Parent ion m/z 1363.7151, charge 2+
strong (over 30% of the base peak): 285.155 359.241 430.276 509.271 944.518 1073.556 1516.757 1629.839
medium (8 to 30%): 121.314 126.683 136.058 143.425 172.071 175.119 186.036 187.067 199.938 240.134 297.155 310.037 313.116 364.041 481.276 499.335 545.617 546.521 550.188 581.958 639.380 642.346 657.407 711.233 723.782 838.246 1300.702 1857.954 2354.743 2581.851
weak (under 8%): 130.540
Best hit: NGIIGALTEDLIDTNLESAENIAALR
Match confidence: 99%
PTMs: none; Formula: C116H196N32O43; Precursor mass error: +0.8 ppm; Matched intensity: 59%; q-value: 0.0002; Protein's organism: Candidatus Thiodictyon; Precursor neutral mass: 2725.416 Da
Fragment annotation:
172.071: b2
175.119: y1
285.155: b3
359.241: y3
430.276: y4
509.271: b6-NH3
639.380: b7
657.407: y6
944.518: y9
1073.556: y10
1516.757: y14
1629.839: y15
1857.954: y17

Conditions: The analysed material came from Candidatus Thiodictyon syntrophicum str. Cad16. The peptides come from proteins digested with trypsin. Fragment spectra were generated by HCD and measured on Q Exactive.